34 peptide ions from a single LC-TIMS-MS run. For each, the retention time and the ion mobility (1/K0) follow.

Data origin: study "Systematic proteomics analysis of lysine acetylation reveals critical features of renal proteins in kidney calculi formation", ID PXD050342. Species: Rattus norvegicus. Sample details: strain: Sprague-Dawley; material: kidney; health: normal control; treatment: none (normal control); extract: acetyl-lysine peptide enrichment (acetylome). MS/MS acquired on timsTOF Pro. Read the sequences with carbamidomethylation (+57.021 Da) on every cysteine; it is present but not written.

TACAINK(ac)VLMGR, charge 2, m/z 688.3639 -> 1/K0 0.987, RT 37.2 min
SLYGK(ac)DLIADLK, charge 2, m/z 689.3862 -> 1/K0 1.019, RT 49.1 min
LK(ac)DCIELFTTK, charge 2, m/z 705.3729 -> 1/K0 0.997, RT 43.2 min
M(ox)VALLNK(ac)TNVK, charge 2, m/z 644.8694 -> 1/K0 0.972, RT 29.8 min
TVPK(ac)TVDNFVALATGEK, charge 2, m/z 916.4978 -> 1/K0 1.167, RT 51.3 min
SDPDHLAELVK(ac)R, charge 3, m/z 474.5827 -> 1/K0 0.781, RT 29.8 min
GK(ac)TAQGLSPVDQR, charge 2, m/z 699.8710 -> 1/K0 0.986, RT 17.2 min
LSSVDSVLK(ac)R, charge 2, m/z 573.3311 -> 1/K0 0.911, RT 28.3 min
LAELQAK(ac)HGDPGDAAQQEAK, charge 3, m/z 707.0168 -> 1/K0 0.881, RT 16.8 min
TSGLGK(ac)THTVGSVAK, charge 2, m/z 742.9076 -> 1/K0 1.071, RT 12.7 min
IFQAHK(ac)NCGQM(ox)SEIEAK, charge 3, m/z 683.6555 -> 1/K0 0.885, RT 15.1 min
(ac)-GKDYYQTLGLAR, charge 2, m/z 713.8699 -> 1/K0 1.019, RT 35.8 min
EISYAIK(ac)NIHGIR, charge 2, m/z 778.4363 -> 1/K0 1.097, RT 32.8 min
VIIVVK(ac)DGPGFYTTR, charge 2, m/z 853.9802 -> 1/K0 1.118, RT 45.5 min
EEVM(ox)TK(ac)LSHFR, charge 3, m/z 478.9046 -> 1/K0 0.803, RT 24.7 min
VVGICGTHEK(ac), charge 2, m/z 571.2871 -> 1/K0 0.908, RT 16.4 min
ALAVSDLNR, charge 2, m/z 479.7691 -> 1/K0 0.849, RT 20.7 min
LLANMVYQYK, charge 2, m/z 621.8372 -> 1/K0 0.962, RT 35.3 min
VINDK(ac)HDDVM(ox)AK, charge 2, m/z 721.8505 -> 1/K0 1.056, RT 8.6 min
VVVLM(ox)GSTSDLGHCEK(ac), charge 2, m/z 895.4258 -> 1/K0 1.132, RT 28.5 min
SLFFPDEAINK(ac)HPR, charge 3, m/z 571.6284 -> 1/K0 0.879, RT 40.0 min
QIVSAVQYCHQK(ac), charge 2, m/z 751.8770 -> 1/K0 1.035, RT 21.8 min
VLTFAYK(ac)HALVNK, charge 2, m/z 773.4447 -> 1/K0 1.114, RT 35.7 min
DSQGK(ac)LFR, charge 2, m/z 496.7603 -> 1/K0 0.840, RT 22.8 min
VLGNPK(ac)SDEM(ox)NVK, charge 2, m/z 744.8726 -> 1/K0 1.029, RT 16.0 min
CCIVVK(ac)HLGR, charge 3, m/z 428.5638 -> 1/K0 0.768, RT 22.2 min
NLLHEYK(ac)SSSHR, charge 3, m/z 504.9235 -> 1/K0 0.813, RT 14.2 min
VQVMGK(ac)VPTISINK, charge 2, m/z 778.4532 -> 1/K0 1.050, RT 41.2 min
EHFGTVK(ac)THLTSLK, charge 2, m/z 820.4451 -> 1/K0 1.099, RT 24.3 min
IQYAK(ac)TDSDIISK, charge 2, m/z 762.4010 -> 1/K0 1.056, RT 26.5 min
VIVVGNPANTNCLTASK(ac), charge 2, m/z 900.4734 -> 1/K0 1.123, RT 38.7 min
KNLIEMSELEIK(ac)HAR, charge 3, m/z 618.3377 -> 1/K0 0.918, RT 37.3 min
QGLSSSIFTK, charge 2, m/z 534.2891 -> 1/K0 0.879, RT 28.9 min
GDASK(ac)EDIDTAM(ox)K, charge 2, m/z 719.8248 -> 1/K0 1.001, RT 12.2 min